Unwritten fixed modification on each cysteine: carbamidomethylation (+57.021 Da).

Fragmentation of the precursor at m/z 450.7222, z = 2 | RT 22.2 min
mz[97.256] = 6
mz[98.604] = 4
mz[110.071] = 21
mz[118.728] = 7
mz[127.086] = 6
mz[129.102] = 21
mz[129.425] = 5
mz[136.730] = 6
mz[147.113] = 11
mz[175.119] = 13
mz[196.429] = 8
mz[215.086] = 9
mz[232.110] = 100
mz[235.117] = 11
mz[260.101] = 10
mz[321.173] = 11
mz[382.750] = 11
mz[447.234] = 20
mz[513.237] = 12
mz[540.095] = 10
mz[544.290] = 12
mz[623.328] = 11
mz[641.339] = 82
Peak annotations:
147.113	y1
447.234	y3
544.290	y4
641.339	y5
321.173	y5++
260.101	b2
129.102	y1-H2O
232.110	a2
235.117	internal-PH
110.071	H immonium
Plausible peptides:
#1 CVPPHYK, 0.98
PTMs: only the fixed ones
Formula: C41H61N11O10S
Theoretical neutral mass: 899.4324 Da
Share of listed intensity explained: 74%
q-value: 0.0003
Source protein: Mitochondrial import inner membrane translocase subunit Tim10 (TIMM10, P62072)
Measured neutral mass: 899.430 Da
Order not fixed by the main ion series: C1-V2, H5-Y6

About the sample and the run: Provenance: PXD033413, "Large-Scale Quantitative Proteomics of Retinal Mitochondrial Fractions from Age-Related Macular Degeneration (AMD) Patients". This one is from Homo sapiens. Conditions of this sample: material: retinal pigment epithelium, organelle-enriched fraction; clinical group: no AMD (Minnesota Grading System stage 1). For digestion, trypsin was used. Run on Orbitrap Fusion Lumos.